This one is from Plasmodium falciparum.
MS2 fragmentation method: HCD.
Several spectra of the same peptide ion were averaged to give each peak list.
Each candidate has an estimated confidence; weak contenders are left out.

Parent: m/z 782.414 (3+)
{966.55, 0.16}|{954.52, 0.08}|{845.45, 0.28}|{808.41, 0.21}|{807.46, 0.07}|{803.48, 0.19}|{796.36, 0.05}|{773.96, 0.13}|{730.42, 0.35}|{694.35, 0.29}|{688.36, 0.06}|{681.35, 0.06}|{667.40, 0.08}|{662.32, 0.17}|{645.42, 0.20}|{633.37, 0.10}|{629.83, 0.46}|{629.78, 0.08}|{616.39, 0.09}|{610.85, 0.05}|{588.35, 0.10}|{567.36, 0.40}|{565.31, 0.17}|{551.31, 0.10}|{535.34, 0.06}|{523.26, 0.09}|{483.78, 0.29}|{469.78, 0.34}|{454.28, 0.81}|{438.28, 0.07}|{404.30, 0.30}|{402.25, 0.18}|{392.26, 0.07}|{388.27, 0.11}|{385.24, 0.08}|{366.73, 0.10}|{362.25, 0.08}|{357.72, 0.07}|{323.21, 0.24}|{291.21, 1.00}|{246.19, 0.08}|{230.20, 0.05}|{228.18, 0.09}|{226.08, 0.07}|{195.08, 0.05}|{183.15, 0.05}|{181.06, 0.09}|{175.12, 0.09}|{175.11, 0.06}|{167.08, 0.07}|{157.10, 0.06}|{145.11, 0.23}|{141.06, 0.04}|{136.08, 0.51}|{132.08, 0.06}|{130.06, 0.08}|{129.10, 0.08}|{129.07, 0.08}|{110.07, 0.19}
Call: [iTRAQ4plex]-LK[iTRAQ4plex]DSAYYEELDYLYK[iTRAQ4plex]
Chance of being right: 99%
Elemental formula: C102[13C]9H165N20[15N]3O32 | Calculated mass: 2344.2204 Da | Order taken from the database: L1-D3
Interpreted peaks:
{966.55, 0.16} b6|{954.52, 0.08} ?|{845.45, 0.28} y5|{808.41, 0.21} b11^2|{807.46, 0.07} ?|{803.48, 0.19} b5|{796.36, 0.05} ?|{773.96, 0.13} ?|{730.42, 0.35} y4|{694.35, 0.29} b9^2|{688.36, 0.06} ?|{681.35, 0.06} ?|{667.40, 0.08} ?|{662.32, 0.17} ?|{645.42, 0.20} b3|{633.37, 0.10} ?|{629.83, 0.46} b8^2|{629.78, 0.08} ?|{616.39, 0.09} ?|{610.85, 0.05} ?|{588.35, 0.10} ?|{567.36, 0.40} y3|{565.31, 0.17} b7^2|{551.31, 0.10} ?|{535.34, 0.06} ?|{523.26, 0.09} ?|{483.78, 0.29} b6^2|{469.78, 0.34} ?|{454.28, 0.81} y2|{438.28, 0.07} ?|{404.30, 0.30} ?|{402.25, 0.18} b5^2|{392.26, 0.07} ?|{388.27, 0.11} ?|{385.24, 0.08} ?|{366.73, 0.10} b4^2|{362.25, 0.08} ?|{357.72, 0.07} b4-H2O^2|{323.21, 0.24} b3^2|{291.21, 1.00} y1|{246.19, 0.08} ?|{230.20, 0.05} a1|{228.18, 0.09} ?|{226.08, 0.07} ?|{195.08, 0.05} ?|{183.15, 0.05} ?|{181.06, 0.09} ?|{175.12, 0.09} ?|{175.11, 0.06} ?|{167.08, 0.07} ?|{157.10, 0.06} ?|{145.11, 0.23} intact tag|{141.06, 0.04} ?|{136.08, 0.51} immonium Y|{132.08, 0.06} ?|{130.06, 0.08} ?|{129.10, 0.08} ?|{129.07, 0.08} ?|{110.07, 0.19} ?